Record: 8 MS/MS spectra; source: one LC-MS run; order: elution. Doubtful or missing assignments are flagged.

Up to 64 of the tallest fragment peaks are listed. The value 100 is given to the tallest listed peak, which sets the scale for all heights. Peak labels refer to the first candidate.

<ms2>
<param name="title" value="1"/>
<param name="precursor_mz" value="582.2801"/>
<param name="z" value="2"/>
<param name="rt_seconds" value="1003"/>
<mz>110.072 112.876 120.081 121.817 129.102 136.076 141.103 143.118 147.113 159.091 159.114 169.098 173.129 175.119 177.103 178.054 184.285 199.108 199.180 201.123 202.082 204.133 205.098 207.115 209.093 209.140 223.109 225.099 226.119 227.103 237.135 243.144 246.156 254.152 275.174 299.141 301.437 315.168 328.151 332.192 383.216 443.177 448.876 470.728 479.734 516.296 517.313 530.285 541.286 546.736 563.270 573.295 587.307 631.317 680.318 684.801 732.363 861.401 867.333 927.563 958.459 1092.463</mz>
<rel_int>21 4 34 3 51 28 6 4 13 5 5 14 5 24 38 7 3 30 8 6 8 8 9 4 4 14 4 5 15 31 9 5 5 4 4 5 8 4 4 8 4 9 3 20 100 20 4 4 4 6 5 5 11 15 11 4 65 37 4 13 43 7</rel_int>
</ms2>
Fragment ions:
mz,ion
175.119,y1
631.317,y5
732.363,y6
861.401,y7
958.459,y8
479.734,y8²⁺
205.098,b2
470.728,y8-H2O²⁺
177.103,a2
199.108,internal-PE-CO
209.093,internal-PE-H2O
227.103,internal-PE
328.151,internal-PET
443.177,internal-PETD
120.081,immonium F
Proposed peptide: GFPETDNQVR via the M+1 peak 0.99
Modified residues: none
Bond coverage: 5 of 9
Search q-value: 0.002
Organism: Danio rerio

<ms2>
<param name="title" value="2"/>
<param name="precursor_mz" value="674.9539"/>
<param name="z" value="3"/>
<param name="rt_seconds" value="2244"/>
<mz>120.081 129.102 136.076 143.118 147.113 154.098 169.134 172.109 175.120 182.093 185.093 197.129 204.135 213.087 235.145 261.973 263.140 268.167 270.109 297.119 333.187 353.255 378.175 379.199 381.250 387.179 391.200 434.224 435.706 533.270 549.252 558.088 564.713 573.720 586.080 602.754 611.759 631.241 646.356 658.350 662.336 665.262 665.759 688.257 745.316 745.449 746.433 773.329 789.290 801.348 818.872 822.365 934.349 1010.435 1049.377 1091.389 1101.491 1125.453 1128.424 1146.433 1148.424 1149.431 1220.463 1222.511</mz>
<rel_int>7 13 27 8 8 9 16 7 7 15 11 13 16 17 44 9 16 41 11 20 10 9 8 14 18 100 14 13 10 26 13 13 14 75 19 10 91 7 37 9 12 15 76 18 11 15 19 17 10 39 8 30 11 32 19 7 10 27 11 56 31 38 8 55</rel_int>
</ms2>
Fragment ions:
mz,ion
147.113,y1
204.135,y2
434.224,y4
549.252,y5
662.336,y6
822.365,y7
1010.435,y9
1125.453,y10
1222.511,y11
611.759,y11²⁺
631.241,b5
688.257,b6
801.348,b7
129.102,y1-H2O
602.754,y11-H2O²⁺
268.167,internal-GIP
270.109,internal-PDG
Proposed peptide: M[Oxidation]E[Dehydrated]KDEGIPDGMC[Carbamidomethyl]IDTEGK 0.30; M[Oxidation]EKDE[Dehydrated]GIPDGMC[Carbamidomethyl]IDTEGK 0.30; M[Oxidation]EKD[Dehydrated]EGIPDGMC[Carbamidomethyl]IDTEGK 0.25
Organism: Danio rerio

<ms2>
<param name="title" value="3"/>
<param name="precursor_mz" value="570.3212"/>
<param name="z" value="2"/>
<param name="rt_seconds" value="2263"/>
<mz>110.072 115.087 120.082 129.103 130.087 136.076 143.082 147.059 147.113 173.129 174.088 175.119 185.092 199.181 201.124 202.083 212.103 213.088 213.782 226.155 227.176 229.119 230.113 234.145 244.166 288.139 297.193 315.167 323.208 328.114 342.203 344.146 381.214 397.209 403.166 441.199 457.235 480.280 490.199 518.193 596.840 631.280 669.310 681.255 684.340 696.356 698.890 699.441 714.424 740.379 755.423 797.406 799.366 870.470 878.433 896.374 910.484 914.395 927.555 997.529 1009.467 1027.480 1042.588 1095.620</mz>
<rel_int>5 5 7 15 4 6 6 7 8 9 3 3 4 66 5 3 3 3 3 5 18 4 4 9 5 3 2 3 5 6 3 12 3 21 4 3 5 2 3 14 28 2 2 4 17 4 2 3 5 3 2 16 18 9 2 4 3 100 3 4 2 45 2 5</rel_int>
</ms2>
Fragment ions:
mz,ion
147.113,y1
244.166,y2
699.441,y6
927.555,y8
1042.588,y9
213.088,b2
328.114,b3
441.199,b4
669.310,b6
129.103,y1-H2O
130.087,y1-NH3
226.155,y2-H2O
185.092,a2
Proposed peptide: PDDLVEVKPK 0.85
Modified residues: none
Mass error: +3.9 ppm
Bond coverage: 7 of 9
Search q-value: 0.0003
Organism: Danio rerio
Specificity: one end was not made by the enzyme

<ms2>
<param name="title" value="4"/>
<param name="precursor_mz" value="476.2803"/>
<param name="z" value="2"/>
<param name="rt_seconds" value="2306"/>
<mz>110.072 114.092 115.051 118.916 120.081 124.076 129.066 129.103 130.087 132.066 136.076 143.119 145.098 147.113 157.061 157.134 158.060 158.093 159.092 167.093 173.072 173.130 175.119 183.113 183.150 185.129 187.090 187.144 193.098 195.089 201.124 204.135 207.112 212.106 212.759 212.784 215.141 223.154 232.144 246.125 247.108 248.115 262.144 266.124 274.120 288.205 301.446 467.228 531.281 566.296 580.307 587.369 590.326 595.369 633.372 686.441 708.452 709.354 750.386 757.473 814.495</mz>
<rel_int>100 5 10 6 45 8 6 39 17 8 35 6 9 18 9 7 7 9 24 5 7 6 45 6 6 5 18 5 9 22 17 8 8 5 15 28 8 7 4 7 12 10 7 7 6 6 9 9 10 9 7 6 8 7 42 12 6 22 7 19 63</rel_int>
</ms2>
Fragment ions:
mz,ion
175.119,y1
288.205,y2
587.369,y4
686.441,y5
757.473,y6
814.495,y7
195.089,b2
266.124,b3
158.093,y1-NH3
248.115,b3-H2O
167.093,a2
110.072,immonium H
159.092,immonium W
Proposed peptide: HGAVWLLR 0.99
Modified residues: none
Mass error: +1.1 ppm
Bond coverage: 6 of 7
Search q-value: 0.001
Specificity: one end was not made by the enzyme

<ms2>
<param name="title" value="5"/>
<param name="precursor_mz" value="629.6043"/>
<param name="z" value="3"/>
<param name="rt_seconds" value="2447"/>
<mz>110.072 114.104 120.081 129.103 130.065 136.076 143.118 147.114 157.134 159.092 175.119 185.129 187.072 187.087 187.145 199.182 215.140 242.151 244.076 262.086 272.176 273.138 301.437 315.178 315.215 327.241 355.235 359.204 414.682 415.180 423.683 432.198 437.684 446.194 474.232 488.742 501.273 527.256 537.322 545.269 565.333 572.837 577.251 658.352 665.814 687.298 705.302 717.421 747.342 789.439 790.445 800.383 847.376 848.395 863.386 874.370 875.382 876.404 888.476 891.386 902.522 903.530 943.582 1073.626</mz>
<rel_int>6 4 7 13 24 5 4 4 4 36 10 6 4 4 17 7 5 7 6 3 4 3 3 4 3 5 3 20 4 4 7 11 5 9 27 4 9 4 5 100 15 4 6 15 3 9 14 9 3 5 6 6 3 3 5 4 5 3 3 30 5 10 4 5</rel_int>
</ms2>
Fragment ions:
mz,ion
175.119,y1
665.814,y11²⁺
747.342,y12²⁺
262.086,b2
244.076,b2-H2O
110.072,immonium H
120.081,immonium F
136.076,immonium Y
Proposed peptide: M[Oxidation]NMYNEGDLTHFNQR via the M+1 peak 0.30

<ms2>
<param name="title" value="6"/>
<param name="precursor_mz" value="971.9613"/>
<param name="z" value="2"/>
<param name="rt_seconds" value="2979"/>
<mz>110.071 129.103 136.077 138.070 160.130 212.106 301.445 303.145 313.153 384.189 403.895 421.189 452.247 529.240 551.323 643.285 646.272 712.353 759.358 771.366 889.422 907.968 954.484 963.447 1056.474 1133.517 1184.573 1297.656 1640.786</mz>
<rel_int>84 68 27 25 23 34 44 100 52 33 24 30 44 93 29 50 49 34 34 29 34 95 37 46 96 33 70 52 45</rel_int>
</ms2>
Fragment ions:
mz,ion
303.145,y2
529.240,y4
643.285,y5
1056.474,y9
1184.573,y10
1297.656,y11
771.366,y13²⁺
646.272,b7
759.358,b8
1640.786,b16
889.422,b17²⁺
212.106,b3-H2O
313.153,b4-H2O
384.189,b5-H2O
963.447,parent-NH3²⁺
110.071,immonium H
Proposed peptide: ASATAEDIKGDLQNPEHF 0.90
Modified residues: none
Mass error: +0.6 ppm
Bond coverage: 8 of 17
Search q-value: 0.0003
Organism: Danio rerio
Specificity: one end was not made by the enzyme

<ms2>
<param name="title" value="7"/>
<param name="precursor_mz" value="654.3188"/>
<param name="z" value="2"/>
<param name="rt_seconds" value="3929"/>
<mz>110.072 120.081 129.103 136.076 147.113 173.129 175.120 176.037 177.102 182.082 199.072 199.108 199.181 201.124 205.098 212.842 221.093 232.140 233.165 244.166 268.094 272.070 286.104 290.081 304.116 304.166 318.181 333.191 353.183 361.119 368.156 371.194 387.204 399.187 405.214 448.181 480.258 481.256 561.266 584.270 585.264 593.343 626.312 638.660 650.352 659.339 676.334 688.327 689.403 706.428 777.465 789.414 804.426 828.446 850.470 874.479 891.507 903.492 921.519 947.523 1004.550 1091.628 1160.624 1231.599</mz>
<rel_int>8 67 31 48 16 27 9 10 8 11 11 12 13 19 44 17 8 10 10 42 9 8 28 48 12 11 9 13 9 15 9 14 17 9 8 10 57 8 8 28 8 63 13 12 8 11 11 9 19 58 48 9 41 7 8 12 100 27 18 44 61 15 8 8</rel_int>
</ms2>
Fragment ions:
mz,ion
147.113,y1
650.352,y6
850.470,y8
947.523,y9
176.037,b1
290.081,b2
361.119,b3
129.103,y1-H2O
272.070,b2-H2O
120.081,immonium F
Proposed peptide: [Formyl]-M[Oxidation]NAPSLFGADIK 0.70

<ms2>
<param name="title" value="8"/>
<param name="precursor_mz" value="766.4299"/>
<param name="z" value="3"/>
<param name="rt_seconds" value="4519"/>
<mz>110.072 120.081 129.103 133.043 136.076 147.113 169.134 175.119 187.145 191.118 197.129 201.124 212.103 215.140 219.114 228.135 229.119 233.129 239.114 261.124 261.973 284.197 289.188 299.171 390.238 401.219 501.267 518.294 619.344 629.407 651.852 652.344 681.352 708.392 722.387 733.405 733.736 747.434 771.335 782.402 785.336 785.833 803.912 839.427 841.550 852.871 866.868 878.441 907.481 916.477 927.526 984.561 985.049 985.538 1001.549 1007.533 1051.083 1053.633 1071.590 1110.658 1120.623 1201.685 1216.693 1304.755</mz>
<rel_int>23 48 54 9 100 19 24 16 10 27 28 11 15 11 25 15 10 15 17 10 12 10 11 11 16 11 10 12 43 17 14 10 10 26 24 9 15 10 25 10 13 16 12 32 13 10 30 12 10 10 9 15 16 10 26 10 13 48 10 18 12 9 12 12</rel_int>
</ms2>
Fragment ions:
mz,ion
175.119,y1
629.407,y5
841.550,y7
1053.633,y9
1216.693,y10
1001.549,y17²⁺
1051.083,y18²⁺
733.405,y19³⁺
197.129,b2
907.481,y15-H2O²⁺
169.134,a2
136.076,immonium Y
733.736,y19³⁺ 13C
Proposed peptide: VPVGLEDVSK[Carbamidomethyl]YPDLVVELLR 0.15; VPVGLED[Carbamidomethyl]VSKYPDLVVELLR 0.15; VPVGLE[Carbamidomethyl]DVSKYPDLVVELLR 0.10

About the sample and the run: The sample is from Danio rerio. Experimental condition: material: gastrointestinal tract. Proteolysis was carried out with trypsin. Note that the data were acquired on Q Exactive HF with HCD fragmentation.